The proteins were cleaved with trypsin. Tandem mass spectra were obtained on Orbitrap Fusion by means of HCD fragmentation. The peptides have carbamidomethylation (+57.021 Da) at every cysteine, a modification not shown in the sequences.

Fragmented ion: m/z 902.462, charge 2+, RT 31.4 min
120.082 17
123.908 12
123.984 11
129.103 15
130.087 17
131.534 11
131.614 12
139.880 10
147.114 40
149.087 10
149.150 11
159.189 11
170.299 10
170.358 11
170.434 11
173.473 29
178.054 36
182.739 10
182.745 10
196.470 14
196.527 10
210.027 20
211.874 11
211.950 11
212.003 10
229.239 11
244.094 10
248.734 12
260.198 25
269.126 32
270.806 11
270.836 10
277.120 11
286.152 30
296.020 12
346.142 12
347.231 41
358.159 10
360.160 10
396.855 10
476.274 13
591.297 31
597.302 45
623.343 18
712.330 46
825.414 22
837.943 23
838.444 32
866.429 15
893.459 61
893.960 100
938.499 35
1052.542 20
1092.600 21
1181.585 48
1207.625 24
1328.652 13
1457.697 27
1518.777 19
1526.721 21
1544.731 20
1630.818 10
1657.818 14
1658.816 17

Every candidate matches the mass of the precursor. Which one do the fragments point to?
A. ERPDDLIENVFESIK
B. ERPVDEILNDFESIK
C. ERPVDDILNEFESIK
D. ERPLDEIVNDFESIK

Choice C, ERPVDDILNEFESIK. Matched b and y fragment ions: 14 for A, 16 for B, 22 for C and 15 for D.

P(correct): 0.99
Ions assigned:
y1+: 147.114
y2+: 260.198
y3+: 347.231
y4+: 476.274
y5+: 623.343
y7+: 866.429
y9+: 1092.600
y10+: 1207.625
y13+: 1518.777
y14++: 837.943
b2+: 286.152
b5+: 597.302
b6+: 712.330
b7+: 825.414
b8+: 938.499
b9+: 1052.542
b10+: 1181.585
b10++: 591.297
b11+: 1328.652
b12+: 1457.697
b13+: 1544.731
b14+: 1657.818
y1-H2O+: 129.103
y1-NH3+: 130.087
b2-NH3+: 269.126
b13-H2O+: 1526.721
precursor-H2O++: 893.459
NE internal: 244.094
EF internal: 277.120
F immonium: 120.082
y14++ isotope: 838.444
precursor-H2O++ isotope: 893.960
b14+ isotope: 1658.816